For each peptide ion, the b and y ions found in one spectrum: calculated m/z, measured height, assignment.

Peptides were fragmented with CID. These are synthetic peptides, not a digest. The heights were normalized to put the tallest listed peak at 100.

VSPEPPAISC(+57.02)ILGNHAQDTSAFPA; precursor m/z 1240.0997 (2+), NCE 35
405.213 : 1 (y4)
413.203 : 1 (b4)
492.245 : 1 (y5)
510.256 : 1 (b5)
593.293 : 2 (y6)
607.309 : 1 (b6)
608.273 : 1 (y12++)
664.815 : 1 (y13++)
678.346 : 1 (b7)
708.320 : 1 (y7)
721.357 : 1 (y14++)
786.896 : 1 (b15++)
791.430 : 8 (b8)
801.372 : 1 (y15++)
822.414 : 1 (b16++)
836.378 : 1 (y8)
878.462 : 2 (b9)
886.443 : 1 (b17++)
901.431 : 1 (y17++)
907.416 : 1 (y9)
985.475 : 1 (y19++)
994.481 : 5 (b19++)
1034.002 : 100 (y20++)
1038.492 : 6 (b10)
1044.474 : 5 (y10)
1073.515 : 24 (b21++)
1098.523 : 2 (y21++)
1151.577 : 6 (b11)
1158.517 : 2 (y11)
1190.566 : 4 (y23++)
1195.576 : 6 (b23++)
1215.539 : 11 (y12)
1264.661 : 6 (b12)
1321.682 : 1 (b13)
1328.623 : 5 (y13)
1435.725 : 2 (b14)
1441.707 : 4 (y14)
1572.784 : 2 (b15)
1601.738 : 6 (y15)
1643.821 : 2 (b16)
1688.770 : 13 (y16)
1771.880 : 3 (b17)
1801.854 : 5 (y17)
1872.891 : 1 (y18)
1886.906 : 5 (b18)
1969.944 : 2 (y19)
1987.954 : 1 (b19)

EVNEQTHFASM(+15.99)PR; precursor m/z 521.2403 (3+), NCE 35
175.119 : 1 (y1)
229.118 : 2 (b2)
253.623 : 3 (y4++)
272.172 : 7 (y2)
289.142 : 2 (y5++)
343.161 : 1 (b3)
362.676 : 4 (y6++)
419.688 : 8 (b7++)
431.205 : 26 (y7++)
472.204 : 11 (b4)
481.729 : 74 (y8++)
493.222 : 2 (b8++)
506.239 : 33 (y4)
545.759 : 100 (y9++)
572.257 : 2 (b10++)
577.276 : 8 (y5)
600.262 : 1 (b5)
610.280 : 39 (y10++)
645.775 : 2 (b11++)
667.301 : 68 (y11++)
694.301 : 1 (b12++)
701.310 : 1 (b6)
716.836 : 1 (y12++)
724.345 : 5 (y6)
838.369 : 1 (b7)
861.404 : 1 (y7)
1090.510 : 1 (y9)

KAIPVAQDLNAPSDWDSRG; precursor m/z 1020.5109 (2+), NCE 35
313.223 : 4 (b3)
319.172 : 18 (y3)
410.276 : 1 (b4)
434.199 : 3 (y4)
495.717 : 1 (y9++)
509.345 : 6 (b5)
552.739 : 1 (y10++)
561.319 : 1 (b11++)
580.382 : 7 (b6)
609.281 : 1 (y11++)
620.279 : 37 (y5)
653.362 : 1 (b13++)
708.440 : 6 (b7)
730.824 : 1 (y13++)
735.306 : 5 (y6)
766.342 : 2 (y14++)
815.876 : 1 (y15++)
822.338 : 4 (y7)
823.467 : 31 (b8)
861.428 : 1 (b16++)
864.403 : 49 (y16++)
904.944 : 1 (b17++)
919.390 : 100 (y8)
920.945 : 27 (y17++)
936.551 : 11 (b9)
956.463 : 7 (y18++)
982.995 : 11 (b18++)
990.428 : 40 (y9)
1050.594 : 12 (b10)
1104.470 : 39 (y10)
1121.631 : 35 (b11)
1217.555 : 54 (y11)
1218.684 : 16 (b12)
1305.716 : 2 (b13)
1332.582 : 24 (y12)
1420.743 : 36 (b14)
1460.640 : 16 (y13)
1531.677 : 26 (y14)
1606.822 : 3 (b15)
1630.746 : 5 (y15)
1721.849 : 26 (b16)
1727.798 : 79 (y16)
1808.881 : 1 (b17)
1840.882 : 2 (y17)
1911.920 : 2 (y18)

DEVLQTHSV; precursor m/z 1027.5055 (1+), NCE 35
342.177 : 13 (y3)
344.145 : 5 (b3)
443.225 : 16 (y4)
457.229 : 6 (b4)
571.283 : 9 (y5)
585.288 : 4 (b5)
684.367 : 22 (y6)
686.336 : 14 (b6)
783.436 : 14 (y7)
823.394 : 54 (b7)
910.427 : 100 (b8)
912.479 : 20 (y8)

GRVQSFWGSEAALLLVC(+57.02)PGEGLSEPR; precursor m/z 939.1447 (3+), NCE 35
272.172 : 6 (y2)
301.169 : 1 (y5++)
313.198 : 2 (b3)
338.182 : 1 (b6++)
394.201 : 2 (y7++)
401.214 : 7 (y3)
431.222 : 5 (b7++)
441.257 : 11 (b4)
471.238 : 6 (y9++)
488.246 : 14 (y4)
503.249 : 2 (b9++)
528.289 : 3 (b5)
551.253 : 10 (y10++)
567.770 : 3 (b10++)
600.788 : 4 (y11++)
601.330 : 18 (y5)
603.289 : 4 (b11++)
638.807 : 11 (b12++)
657.330 : 8 (y12++)
658.352 : 21 (y6)
675.357 : 6 (b6)
695.349 : 11 (b13++)
751.891 : 55 (b14++)
770.414 : 12 (y14++)
787.394 : 13 (y7)
808.433 : 52 (b15++)
841.451 : 8 (y16++)
844.416 : 24 (y8)
857.967 : 63 (b16++)
861.437 : 15 (b7)
905.972 : 12 (y17++)
949.488 : 6 (y18++)
977.999 : 9 (y19++)
1005.490 : 6 (b9)
1071.038 : 12 (y20++)
1079.541 : 24 (b20++)
1101.499 : 100 (y10)
1108.052 : 10 (b21++)
1134.533 : 8 (b10)
1144.573 : 7 (y21++)
1188.089 : 28 (y22++)
1200.568 : 43 (y11)
1205.570 : 6 (b11)
1276.607 : 9 (b12)
1301.652 : 8 (y24++)
1313.652 : 9 (y12)
1321.158 : 26 (b25++)
1389.691 : 7 (b13)
1426.736 : 1 (y13)
1502.775 : 5 (b14)
1539.820 : 1 (y14)
1610.857 : 1 (y15)
1615.859 : 4 (b15)
1681.894 : 1 (y16)
1714.927 : 2 (b16)
1874.958 : 1 (b17)

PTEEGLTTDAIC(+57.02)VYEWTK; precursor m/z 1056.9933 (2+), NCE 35
328.150 : 3 (b3)
434.240 : 12 (y3)
457.193 : 10 (b4)
514.214 : 3 (b5)
563.282 : 17 (y4)
585.287 : 1 (y9++)
627.298 : 16 (b6)
693.324 : 1 (y11++)
726.346 : 40 (y5)
728.346 : 9 (b7)
743.848 : 1 (y12++)
800.390 : 1 (y13++)
825.414 : 16 (y6)
828.901 : 1 (y14++)
829.394 : 5 (b8)
944.421 : 28 (b9)
957.943 : 5 (y16++)
985.445 : 91 (y7)
1015.458 : 11 (b10)
1098.529 : 33 (y8)
1128.542 : 20 (b11)
1169.566 : 53 (y9)
1284.593 : 46 (y10)
1288.573 : 6 (b12)
1385.641 : 67 (y11)
1387.641 : 16 (b13)
1486.688 : 100 (y12)
1550.704 : 11 (b14)
1599.772 : 12 (y13)
1656.794 : 29 (y14)
1679.747 : 9 (b15)
1785.836 : 12 (y15)
1865.826 : 5 (b16)
1914.879 : 3 (y16)
1966.874 : 2 (b17)

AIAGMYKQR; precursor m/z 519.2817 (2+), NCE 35
175.119 : 8 (y1)
185.128 : 5 (b2)
256.166 : 2 (b3)
297.672 : 1 (y4++)
303.178 : 10 (y2)
313.187 : 3 (b4)
363.192 : 5 (y5++)
368.197 : 4 (b7++)
391.703 : 23 (y6++)
427.221 : 100 (y7++)
431.272 : 13 (y3)
432.226 : 5 (b8++)
444.228 : 4 (b5)
594.336 : 20 (y4)
607.291 : 10 (b6)
725.376 : 8 (y5)
735.386 : 5 (b7)
782.398 : 15 (y6)
853.435 : 42 (y7)
863.444 : 6 (b8)
966.519 : 1 (y8)

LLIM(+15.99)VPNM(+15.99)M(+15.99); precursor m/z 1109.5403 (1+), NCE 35
313.089 : 1 (y2)
340.259 : 1 (b3)
427.132 : 2 (y3)
487.295 : 1 (b4)
524.184 : 100 (y4)
586.363 : 6 (b5)
623.253 : 13 (y5)
683.416 : 1 (b6)
770.288 : 10 (y6)
797.459 : 2 (b7)
883.372 : 6 (y7)
944.494 : 11 (b8)
996.456 : 1 (y8)

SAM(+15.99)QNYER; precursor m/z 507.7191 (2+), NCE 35
159.076 : 2 (b2)
175.119 : 6 (y1)
291.138 : 1 (y4++)
304.162 : 15 (y2)
306.112 : 4 (b3)
355.167 : 1 (y5++)
428.685 : 100 (y6++)
434.170 : 6 (b4)
464.203 : 10 (y7++)
467.225 : 22 (y3)
548.213 : 5 (b5)
581.268 : 19 (y4)
709.326 : 39 (y5)
711.277 : 7 (b6)
840.319 : 6 (b7)
856.362 : 15 (y6)
927.399 : 1 (y7)

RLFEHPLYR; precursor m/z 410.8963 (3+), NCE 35
169.595 : 1 (y2++)
175.119 : 10 (y1)
209.134 : 1 (b3++)
226.137 : 1 (y3++)
270.192 : 2 (b2)
274.663 : 100 (y4++)
338.182 : 26 (y2)
342.185 : 57 (b5++)
343.193 : 22 (y5++)
390.711 : 8 (b6++)
417.261 : 4 (b3)
447.253 : 5 (b7++)
451.266 : 26 (y3)
481.248 : 2 (y7++)
528.785 : 16 (b8++)
537.790 : 12 (y8++)
546.303 : 48 (b4)
548.319 : 86 (y4)
683.362 : 48 (b5)
685.378 : 3 (y5)
814.421 : 1 (y6)
961.489 : 1 (y7)

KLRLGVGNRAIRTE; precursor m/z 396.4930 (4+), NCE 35
148.060 : 1 (y1)
171.129 : 1 (b4+++)
199.647 : 1 (b3++)
203.108 : 1 (y3++)
242.166 : 1 (b7+++)
242.186 : 1 (b2)
249.108 : 1 (y2)
249.149 : 1 (y6+++)
256.189 : 1 (b4++)
259.650 : 1 (y4++)
280.180 : 1 (b8+++)
284.700 : 1 (b5++)
295.169 : 1 (y5++)
306.170 : 1 (y8+++)
332.214 : 1 (b9+++)
334.234 : 1 (b6++)
339.193 : 1 (y9+++)
355.893 : 1 (b10+++)
358.200 : 1 (y10+++)
362.745 : 1 (b7++)
373.219 : 1 (y6++)
393.588 : 1 (b11+++)
398.287 : 1 (b3)
405.209 : 1 (y3)
419.767 : 1 (b8++)
430.241 : 1 (y7++)
445.621 : 1 (b12+++)
447.928 : 8 (y12+++)
458.752 : 9 (y8++)
479.304 : 1 (b13+++)
485.623 : 100 (y13+++)
508.286 : 2 (y9++)
511.371 : 1 (b4)
518.293 : 1 (y4)
533.336 : 1 (b10++)
536.797 : 3 (y10++)
568.393 : 1 (b5)
589.330 : 1 (y5)
593.339 : 1 (y11++)
667.928 : 1 (b12++)
916.496 : 1 (y8)